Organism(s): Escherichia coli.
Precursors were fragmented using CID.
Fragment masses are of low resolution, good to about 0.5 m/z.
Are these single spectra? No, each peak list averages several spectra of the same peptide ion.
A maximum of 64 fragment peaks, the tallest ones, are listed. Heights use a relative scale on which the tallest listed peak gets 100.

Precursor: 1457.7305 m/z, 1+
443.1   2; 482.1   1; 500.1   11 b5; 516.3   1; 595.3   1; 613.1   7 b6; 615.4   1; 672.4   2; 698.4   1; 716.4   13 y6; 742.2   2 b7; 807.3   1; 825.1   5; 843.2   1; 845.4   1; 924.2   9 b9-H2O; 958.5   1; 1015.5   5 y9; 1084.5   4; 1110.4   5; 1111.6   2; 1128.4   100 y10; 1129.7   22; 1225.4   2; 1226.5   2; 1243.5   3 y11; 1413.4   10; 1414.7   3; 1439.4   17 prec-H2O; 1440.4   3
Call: C[Pyro-carbamidomethyl]ADLGLETVIVER
ID confidence: confident, 99%
Theoretical neutral mass: 1456.7232 Da
Explained intensity: 70%
Cleavages seen: 6 of 12
Organism: Escherichia coli
Order not fixed by the main ion series: C1-A2, T8-R13